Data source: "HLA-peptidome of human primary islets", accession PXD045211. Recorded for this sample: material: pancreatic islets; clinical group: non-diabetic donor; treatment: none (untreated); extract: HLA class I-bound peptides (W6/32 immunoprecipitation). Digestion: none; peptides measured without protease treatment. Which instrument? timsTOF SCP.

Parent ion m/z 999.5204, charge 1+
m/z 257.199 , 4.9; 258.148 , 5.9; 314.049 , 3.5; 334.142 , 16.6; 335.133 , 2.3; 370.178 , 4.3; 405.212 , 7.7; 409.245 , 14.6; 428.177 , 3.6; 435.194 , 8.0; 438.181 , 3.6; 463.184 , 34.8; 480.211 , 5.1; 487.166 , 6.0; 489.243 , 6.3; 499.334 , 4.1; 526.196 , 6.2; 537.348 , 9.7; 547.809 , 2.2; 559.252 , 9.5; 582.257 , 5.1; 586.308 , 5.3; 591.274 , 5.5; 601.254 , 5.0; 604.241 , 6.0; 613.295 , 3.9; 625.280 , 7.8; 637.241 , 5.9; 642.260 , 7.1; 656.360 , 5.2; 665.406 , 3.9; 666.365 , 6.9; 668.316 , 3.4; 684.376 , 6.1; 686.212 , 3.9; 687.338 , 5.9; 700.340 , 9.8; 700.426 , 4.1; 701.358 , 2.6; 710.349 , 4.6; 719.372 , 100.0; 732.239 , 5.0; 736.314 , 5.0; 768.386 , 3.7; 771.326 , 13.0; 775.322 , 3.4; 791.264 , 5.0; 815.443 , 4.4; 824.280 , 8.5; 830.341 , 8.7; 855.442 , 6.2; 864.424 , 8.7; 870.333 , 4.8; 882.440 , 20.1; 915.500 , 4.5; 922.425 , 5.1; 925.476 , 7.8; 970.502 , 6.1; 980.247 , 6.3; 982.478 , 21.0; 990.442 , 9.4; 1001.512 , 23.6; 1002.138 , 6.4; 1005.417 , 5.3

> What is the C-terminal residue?
Valine, V.

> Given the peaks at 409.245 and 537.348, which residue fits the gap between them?
That is a gap of 128.103, so it matches lysine (K) (residue mass 128.095).

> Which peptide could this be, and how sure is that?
{"GEFEKKYV": 0.99}

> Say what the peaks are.
y3 409.245
y4 537.348
b3 334.142
b4 463.184
b5 591.274
b6 719.372
b7 882.440
y7-NH3 925.476
b6-H2O 701.358
b7-H2O 864.424
a4 435.194
precursor-NH3 982.478
int(KK) 257.199
int(EK) 258.148
int(FEK) 405.212

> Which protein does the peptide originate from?
GTP-binding nuclear protein Ran (RAN, P62826), residues 33 to 40.

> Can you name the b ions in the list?
b3, b4, b5, b6 and b7.

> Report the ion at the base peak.
The ion at m/z 719.372 is b6, corresponding to the first 6 residues (GEFEKK), charge 1+.